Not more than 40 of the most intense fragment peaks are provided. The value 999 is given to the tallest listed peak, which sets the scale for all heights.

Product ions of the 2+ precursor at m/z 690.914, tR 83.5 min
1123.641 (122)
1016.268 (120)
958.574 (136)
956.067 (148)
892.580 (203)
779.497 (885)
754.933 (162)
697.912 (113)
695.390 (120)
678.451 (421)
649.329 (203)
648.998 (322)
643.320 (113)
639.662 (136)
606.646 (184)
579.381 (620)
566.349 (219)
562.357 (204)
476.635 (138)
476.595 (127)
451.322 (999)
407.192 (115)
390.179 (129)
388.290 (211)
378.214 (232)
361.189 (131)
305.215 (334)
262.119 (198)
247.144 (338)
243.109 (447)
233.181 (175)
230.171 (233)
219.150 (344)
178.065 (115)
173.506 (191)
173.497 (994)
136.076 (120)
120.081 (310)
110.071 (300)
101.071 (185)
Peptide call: VFNQITVQK[TMTpro] (firm, 99%)
Elemental formula: C57[13C]7H106N14[15N]2O17 | Calculated monoisotopic mass: 1379.8097 Da | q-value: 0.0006 | Measured neutral mass: 1379.813 Da
Matched peaks:
  101.071 imm Q
  120.081 imm F
  219.150 a2
  243.109 int NQ
  247.144 b2
  262.119 int FN
  305.215 intact tag
  361.189 b3
  390.179 int FNQ
  451.322 y1
  562.357 y2-NH3
  579.381 y2
  678.451 y3
  779.497 y4
  892.580 y5

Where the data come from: The sample comes from Mus musculus. Peptides were produced with trypsin as the protease. The fragmentation method was HCD, and the measurements were made on Orbitrap Fusion.